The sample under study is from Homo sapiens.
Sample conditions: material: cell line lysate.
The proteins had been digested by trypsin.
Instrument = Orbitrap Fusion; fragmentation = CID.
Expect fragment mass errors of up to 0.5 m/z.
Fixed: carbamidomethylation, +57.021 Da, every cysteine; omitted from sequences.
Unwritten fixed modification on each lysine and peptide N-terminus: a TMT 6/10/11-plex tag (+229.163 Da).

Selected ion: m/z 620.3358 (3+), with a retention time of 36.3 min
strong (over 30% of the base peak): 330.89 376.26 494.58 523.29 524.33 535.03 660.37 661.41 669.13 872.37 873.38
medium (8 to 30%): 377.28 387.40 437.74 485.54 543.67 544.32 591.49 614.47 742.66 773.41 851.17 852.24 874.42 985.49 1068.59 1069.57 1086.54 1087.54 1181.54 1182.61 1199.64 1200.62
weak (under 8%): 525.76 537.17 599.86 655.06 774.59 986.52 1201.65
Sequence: FCYGDITIHFK, firm, 99%
Modified residues: only the fixed ones
Chemical formula: C82[13C]8H133N17[15N]2O21S
Mass error: +0.1 ppm
Explained intensity: 85%
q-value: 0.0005
Source protein: PDZ domain-containing protein 8 (PDZD8, Q8NEN9)
Position in protein: 784-794
Taxon: Homo sapiens
Labelled peaks:
| m/z | ion |
|---|---|
| 376.26 | y1 |
| 523.29 | y2 |
| 660.37 | y3 |
| 330.89 | y3^2+ |
| 773.41 | y4 |
| 437.74 | y5^2+ |
| 494.58 | y6^2+ |
| 537.17 | b2 |
| 872.37 | b5 |
| 985.49 | b6 |
| 1086.54 | b7 |
| 543.67 | b7^2+ |
| 1199.64 | b8 |
| 669.13 | b9^2+ |
| 742.66 | b10^2+ |
| 485.54 | y6-H2O^2+ |
| 535.03 | b7-H2O^2+ |
| 1181.54 | b8-H2O |
| 591.49 | b8-H2O^2+ |
| 387.40 | y4^2+ or y8^3+ |
| 614.47 | prec-H2O^3+ |
| 524.33 | y2 M+1 |
| 661.41 | y3 M+1 |
| 873.38 | b5 M+1 |
| 986.52 | b6 M+1 |
| 1200.62 | b8 M+1 |